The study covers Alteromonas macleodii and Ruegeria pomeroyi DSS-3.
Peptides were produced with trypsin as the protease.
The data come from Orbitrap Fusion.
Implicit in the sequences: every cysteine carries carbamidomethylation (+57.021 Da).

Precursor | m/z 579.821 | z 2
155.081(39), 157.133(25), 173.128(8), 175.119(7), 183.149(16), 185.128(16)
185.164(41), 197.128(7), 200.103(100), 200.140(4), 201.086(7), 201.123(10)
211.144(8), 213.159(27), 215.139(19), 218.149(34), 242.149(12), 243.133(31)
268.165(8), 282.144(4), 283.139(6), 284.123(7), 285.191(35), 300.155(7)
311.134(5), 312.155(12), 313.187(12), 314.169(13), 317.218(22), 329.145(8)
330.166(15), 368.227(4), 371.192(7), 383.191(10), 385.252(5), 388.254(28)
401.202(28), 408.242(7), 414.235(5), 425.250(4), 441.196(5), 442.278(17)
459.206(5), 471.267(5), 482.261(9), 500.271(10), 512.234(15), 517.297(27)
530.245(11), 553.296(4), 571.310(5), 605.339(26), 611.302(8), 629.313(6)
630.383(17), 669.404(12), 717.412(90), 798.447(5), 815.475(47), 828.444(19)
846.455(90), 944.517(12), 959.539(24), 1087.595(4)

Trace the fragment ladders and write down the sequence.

Precursor neutral mass is 1157.627 Da (m/z 579.821, charge state 2+).

y series, read from the C-terminus, beginning at water plus a proton (19.018):
y2 218.149: +199.131 = perhaps A + K (order unknown)
y3 317.218: +99.069 = V
y4 388.254: +71.036 = A
y5 517.297: +129.043 = E
y6 630.383: +113.086 = L/I
y7 717.412: +87.029 = S
y8 846.455: +129.043 = E
y9 959.539: +113.084 = L/I
y(n) 1087.595: +128.056 = perhaps Q, or A + G (order unknown)
Delta mass, final y ion to intact peptide (MH+): 71.04 = A

b series, read from the N-terminus, beginning at a proton (1.007):
b(n) 200.103: +199.096 = perhaps A + Q (order unknown)
b(n) 313.187: +113.084 = L/I

Sequence with mass gaps: A(128.056 Da)LESLEAV(199.131 Da). Each L may be isoleucine.

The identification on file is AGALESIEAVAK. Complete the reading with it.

The gap of 128.056 is GA, calculated 128.059.
The gap of 199.131 is AK, calculated 199.132.
The peptide's calculated mass is 1157.629 Da.

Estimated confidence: very high
Fragment annotation: 157.133 int. AL-CO, 185.128 int. AL, 200.103 b3, 200.140 y2-H2O, 201.086 int. EA, 201.123 y2-NH3, 215.139 int. LE-CO, 218.149 y2, 242.149 int. GAL, 243.133 int. LE, 282.144 int. EAV-H2O, 285.191 a4, 300.155 int. EAV, 312.155 int. LES-H2O, 313.187 b4, 314.169 int. ALE, 317.218 y3, 330.166 int. LES, 371.192 int. GALE, 388.254 y4, 401.202 int. ALES, 459.206 int. ESIE, 471.267 y9-H2O 2+, 500.271 y5-NH3, 517.297 y5, 571.310 prec-NH3 2+, 630.383 y6, 717.412 y7, 828.444 y8-H2O, 846.455 y8, 959.539 y9, 1087.595 y11
Probably co-isolated: VLEPIYGPIR (2+, m/z 578.84): 175.119 y1, 213.159 b2, 385.252 y3, 442.278 y4, 605.339 y5, 815.475 y7, 944.517 y8